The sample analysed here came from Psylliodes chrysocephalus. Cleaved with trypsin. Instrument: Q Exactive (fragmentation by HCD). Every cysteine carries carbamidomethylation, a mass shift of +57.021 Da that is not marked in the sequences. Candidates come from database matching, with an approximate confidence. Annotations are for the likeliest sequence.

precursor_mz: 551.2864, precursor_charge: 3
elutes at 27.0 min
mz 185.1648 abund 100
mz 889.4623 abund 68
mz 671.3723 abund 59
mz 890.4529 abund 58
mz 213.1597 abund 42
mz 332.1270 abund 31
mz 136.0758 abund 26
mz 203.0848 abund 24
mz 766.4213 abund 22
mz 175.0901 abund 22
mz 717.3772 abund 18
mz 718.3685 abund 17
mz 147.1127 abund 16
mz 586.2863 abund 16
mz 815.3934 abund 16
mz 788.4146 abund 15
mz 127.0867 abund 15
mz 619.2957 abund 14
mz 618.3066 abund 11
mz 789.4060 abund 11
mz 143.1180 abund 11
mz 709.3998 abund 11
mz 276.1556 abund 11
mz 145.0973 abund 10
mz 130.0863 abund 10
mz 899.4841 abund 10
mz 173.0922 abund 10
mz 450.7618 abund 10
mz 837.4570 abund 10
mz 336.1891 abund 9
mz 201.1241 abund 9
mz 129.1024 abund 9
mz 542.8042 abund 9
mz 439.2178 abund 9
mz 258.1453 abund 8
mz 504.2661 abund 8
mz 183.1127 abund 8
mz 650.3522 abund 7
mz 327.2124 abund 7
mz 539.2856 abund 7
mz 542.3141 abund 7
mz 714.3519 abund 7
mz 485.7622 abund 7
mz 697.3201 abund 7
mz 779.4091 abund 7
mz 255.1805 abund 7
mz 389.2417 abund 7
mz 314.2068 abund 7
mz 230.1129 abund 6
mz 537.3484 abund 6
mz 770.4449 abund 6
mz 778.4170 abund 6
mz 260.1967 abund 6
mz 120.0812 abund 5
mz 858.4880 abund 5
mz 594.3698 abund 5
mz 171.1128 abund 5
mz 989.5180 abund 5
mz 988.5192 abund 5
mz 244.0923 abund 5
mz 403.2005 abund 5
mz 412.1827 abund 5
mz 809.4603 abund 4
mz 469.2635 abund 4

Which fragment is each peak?
147.1127,y1
276.1556,y2
439.2178,y3
586.2863,y4
714.3519,y5
815.3934,y6
171.1128,b2
327.2124,b3
537.3484,b5
594.3698,b6
709.3998,b7
766.4213,b8
837.4570,b9
129.1024,y1-H2O
130.0863,y1-NH3
258.1453,y2-H2O
697.3201,y5-NH3
143.1180,a2
809.4603,a9
230.1129,int(GAT)
244.0923,int(DGA)
120.0812,imm(F)
136.0758,imm(Y)

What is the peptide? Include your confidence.
AVRPIGDGATQFYEK - 0.99

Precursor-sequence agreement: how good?
Calculated m/z: 551.2861; error: +0.5 ppm.

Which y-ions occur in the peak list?
y1, y2, y3, y4, y5 and y6.

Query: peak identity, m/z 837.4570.
The signal at m/z 837.4570 is annotated b9: the first 9 residues (AVRPIGDGA), charge 1+.

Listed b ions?
b2, b3, b5, b6, b7, b8 and b9.